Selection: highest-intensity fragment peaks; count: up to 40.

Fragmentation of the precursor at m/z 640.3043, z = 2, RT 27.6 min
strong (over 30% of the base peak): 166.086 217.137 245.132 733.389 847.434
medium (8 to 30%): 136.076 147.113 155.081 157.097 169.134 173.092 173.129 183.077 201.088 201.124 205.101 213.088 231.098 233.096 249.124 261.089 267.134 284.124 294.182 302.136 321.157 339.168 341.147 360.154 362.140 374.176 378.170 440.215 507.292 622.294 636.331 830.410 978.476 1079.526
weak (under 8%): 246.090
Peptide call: EATMNPENVFK
Posterior probability: 0.99
Competing matches: n/a
Modifications: none | Formula: C55H86N14O19S | Precursor mass error: +2.0 ppm | Bond coverage: 8 of 10 | Neutral mass: 1278.594 Da
Annotation:
147.11  y1
173.09  a2
183.08  b2-H2O
201.09  b2
205.10  TM-CO internal
233.10  TM internal
246.09  MN internal
284.12  b3-H2O
294.18  y2
302.14  b3
341.15  NPE internal
440.22  PENV internal
507.29  y4
636.33  y5
733.39  y6
830.41  y7-NH3
847.43  y7
978.48  y8
1079.53  y9

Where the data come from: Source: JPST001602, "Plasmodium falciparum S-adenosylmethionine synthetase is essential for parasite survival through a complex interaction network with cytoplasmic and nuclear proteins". Conditions of this sample: organism: Plasmodium falciparum; strain: NF54; extract: streptavidin pull-down of biotinylated proteins; method: nanoLC-MS/MS Orbitrap Exploris 480 DDA positive mode. Peptides were produced with trypsin as the protease. The fragments were produced by HCD.